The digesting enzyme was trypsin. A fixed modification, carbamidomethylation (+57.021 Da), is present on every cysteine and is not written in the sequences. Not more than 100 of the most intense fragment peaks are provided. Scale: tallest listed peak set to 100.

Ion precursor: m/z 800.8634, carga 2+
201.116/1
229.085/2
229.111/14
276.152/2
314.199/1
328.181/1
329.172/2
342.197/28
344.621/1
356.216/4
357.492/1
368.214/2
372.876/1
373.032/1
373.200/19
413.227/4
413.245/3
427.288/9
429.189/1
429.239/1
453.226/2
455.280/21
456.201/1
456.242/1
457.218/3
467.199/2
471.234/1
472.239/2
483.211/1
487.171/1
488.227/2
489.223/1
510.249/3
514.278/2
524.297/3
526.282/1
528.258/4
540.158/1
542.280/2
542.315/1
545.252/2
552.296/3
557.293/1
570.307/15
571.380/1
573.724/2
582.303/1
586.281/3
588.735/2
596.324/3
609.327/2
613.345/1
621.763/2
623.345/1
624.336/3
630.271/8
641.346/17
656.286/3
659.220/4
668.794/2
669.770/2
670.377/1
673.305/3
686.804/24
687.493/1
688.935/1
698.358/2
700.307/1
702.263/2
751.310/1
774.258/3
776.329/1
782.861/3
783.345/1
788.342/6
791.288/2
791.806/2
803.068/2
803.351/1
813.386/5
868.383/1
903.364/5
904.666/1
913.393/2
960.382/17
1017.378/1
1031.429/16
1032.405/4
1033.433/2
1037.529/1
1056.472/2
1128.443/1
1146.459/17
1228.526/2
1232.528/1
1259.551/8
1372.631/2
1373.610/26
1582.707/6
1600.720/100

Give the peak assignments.
y2+	276.152
a3+	314.199
b3+	342.197
internal-EIL	356.216
y3+	373.200
a4+	427.288
b4+	455.280
y4+	488.227
a5+	542.315
y5+	545.252
b5-H2O+	552.296
b5+	570.307
y11++	573.724
y12-NH3++	621.763
b6-H2O+	623.345
y12++	630.271
b6+	641.346
y6-NH3+	656.286
y6+	673.305
y13++	686.804
b7+	698.358
y7+	788.342
b8+	813.386
y8+	903.364
y9+	960.382
y10+	1031.429
b10+	1056.472
y11-H2O+	1128.443
y11+	1146.459
b12+	1228.526
y12+	1259.551
y13+	1372.631
precursor+	1600.720

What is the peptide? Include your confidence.
VEILDAGDDQGDPEK
How sure: 0.99

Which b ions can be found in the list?
b3, b4, b5, b6, b7, b8, b10 and b12.

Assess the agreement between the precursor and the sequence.
With a calculated m/z of 800.8705, the error comes to -8.8 ppm.